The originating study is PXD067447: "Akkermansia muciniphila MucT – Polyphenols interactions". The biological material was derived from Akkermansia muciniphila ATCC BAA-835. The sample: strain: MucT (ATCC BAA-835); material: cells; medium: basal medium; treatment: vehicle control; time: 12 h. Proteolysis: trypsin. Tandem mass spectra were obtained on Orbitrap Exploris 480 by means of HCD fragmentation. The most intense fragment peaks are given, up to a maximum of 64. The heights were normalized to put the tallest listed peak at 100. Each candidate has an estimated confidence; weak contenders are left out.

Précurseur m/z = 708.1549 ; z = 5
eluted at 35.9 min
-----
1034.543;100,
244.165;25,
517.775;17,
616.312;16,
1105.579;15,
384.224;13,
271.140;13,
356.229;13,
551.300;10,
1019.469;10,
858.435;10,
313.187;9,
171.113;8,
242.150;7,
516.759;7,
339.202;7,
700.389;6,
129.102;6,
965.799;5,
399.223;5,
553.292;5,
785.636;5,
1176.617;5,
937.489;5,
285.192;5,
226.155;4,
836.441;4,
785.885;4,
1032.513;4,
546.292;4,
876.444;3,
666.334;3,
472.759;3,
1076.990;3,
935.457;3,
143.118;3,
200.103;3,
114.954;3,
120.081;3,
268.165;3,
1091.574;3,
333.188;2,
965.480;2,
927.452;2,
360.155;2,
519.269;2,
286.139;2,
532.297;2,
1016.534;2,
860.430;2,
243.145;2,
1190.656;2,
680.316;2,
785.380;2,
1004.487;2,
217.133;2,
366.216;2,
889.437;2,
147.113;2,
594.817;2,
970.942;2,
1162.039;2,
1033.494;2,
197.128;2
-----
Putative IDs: {"LGLDPFDLSGETHRMHAMQLADPKAAEVFDPK": 0.90}
Modifications: none; Elemental formula: C156H242N42O48S2; Calculated monoisotopic mass: 3535.7228 Da; Intensity explained: 19%; Bond coverage: 7 of 31; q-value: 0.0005; Protein match: Non-specific serine/threonine protein kinase (Amuc_1769, B2UMN1); Protein positions: 641-672; Residues the ladder does not order: L1-G2, L3-D4, P5-L8, S9-D22, P23-K24, A25-D30
Peaks accounted for:
120.081,imm F
129.102,y1-H2O
143.118,a2
147.113,y1
171.113,b2
226.155,y2-H2O
244.165,y2
399.223,b4
551.300,y10(2+)
858.435,y8-H2O
876.444,y8
889.437,y24(3+)
Looks chimeric with: RFILHYNFPPFSVGDTGR, charge 3, m/z 708.37; its peaks: y3 333.188, y9 935.457, y10 1032.513, b8 1091.574